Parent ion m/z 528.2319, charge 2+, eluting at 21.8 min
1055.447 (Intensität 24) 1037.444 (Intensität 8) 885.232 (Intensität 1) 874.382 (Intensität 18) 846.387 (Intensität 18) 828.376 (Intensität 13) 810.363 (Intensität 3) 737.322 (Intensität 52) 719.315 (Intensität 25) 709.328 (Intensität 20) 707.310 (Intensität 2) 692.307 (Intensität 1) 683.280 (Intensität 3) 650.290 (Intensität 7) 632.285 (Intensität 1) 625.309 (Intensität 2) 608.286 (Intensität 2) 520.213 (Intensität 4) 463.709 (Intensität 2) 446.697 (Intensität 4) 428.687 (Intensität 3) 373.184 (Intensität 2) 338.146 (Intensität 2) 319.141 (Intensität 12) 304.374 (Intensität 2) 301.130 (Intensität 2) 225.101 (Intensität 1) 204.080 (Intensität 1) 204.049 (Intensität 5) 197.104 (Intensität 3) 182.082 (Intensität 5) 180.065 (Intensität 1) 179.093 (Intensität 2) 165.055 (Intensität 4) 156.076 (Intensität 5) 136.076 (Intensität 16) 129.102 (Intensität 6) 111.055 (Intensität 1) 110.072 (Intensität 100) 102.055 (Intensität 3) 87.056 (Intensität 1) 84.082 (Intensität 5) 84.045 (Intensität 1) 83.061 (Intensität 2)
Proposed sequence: ESRYGGSHY - firm
Chemical formula: C45H62N14O16; Calculated mass: 1054.4468 Da; Intensity explained: 75%; From protein: Serine/arginine-rich splicing factor 8 (SRSF8, Q9BRL6)
Identified fragments:
84.045  imm. E-H2O
102.055  a(1)
110.072  imm. H
136.076  imm. Y
182.082  y(1)
301.130  y(2)-H2O
319.141  y(2)
373.184  b(3)
428.687  b(8)-H2O(2+)
463.709  y(8)(2+)
520.213  y(5)
632.285  b(6)-H2O
650.290  b(6)
683.280  y(6)
709.328  a(7)
719.315  b(7)-H2O
737.322  b(7)
846.387  a(8)
874.382  b(8)

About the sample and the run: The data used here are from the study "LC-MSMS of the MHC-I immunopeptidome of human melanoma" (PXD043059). The sample comes from Homo sapiens. No enzymatic digestion preceded the measurement of these peptides. The instrument was orbitrap.